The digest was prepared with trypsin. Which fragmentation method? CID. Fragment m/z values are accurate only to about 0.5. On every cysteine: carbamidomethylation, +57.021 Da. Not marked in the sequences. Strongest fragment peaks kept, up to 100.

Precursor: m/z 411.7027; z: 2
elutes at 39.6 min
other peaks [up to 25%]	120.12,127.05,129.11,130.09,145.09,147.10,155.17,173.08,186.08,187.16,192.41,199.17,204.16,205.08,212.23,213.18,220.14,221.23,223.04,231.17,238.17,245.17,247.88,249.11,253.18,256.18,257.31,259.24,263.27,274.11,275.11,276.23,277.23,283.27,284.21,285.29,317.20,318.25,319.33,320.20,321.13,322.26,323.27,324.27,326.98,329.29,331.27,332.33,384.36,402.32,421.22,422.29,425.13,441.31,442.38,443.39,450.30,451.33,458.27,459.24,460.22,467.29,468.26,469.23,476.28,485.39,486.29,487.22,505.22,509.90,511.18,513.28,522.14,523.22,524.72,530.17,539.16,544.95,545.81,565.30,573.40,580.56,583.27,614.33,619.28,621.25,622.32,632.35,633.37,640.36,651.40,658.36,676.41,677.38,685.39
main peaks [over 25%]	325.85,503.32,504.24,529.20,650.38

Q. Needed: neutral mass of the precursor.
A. (m/z − 1.00728) × 2 = 821.391 Da.

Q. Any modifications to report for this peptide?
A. None to report.

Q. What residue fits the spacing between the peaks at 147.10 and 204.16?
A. The observed gap, 57.06, agrees with the residue mass of glycine (G), 57.02.

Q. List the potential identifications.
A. GDFTTPGK - 0.99

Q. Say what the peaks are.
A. Imm-F at 120.12; y_1-H2O at 129.11; a_2 at 145.09; y_1 at 147.10; b_2 at 173.08; y_2-H2O at 186.08; y_2 at 204.16; b_3 at 320.20; y_6++ at 325.85; b_4 at 421.22; b_4 M+1 at 422.29; y_5-NH3 at 486.29; y_5-NH3 M+1 at 487.22; y_5 at 503.32; b_5 at 522.14; b_5 M+1 at 523.22; b_6 at 619.28; y_6-H2O at 632.35; y_6 at 650.38; y_6 M+1 at 651.40; b_7-H2O at 658.36; b_7 at 676.41; b_7 M+1 at 677.38

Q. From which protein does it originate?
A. Glutamine--tRNA ligase (glnS, A0A1Z3N9S1, Bdellovibrio bacteriovorus), residues 139 to 146.

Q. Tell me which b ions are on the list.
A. b2, b3, b4, b5, b6 and b7.

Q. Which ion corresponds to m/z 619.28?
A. The ion b_6 gives the peak at m/z 619.28; it corresponds to the first 6 residues (GDFTTP), charge 1+.

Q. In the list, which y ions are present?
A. y1, y2, y5 and y6.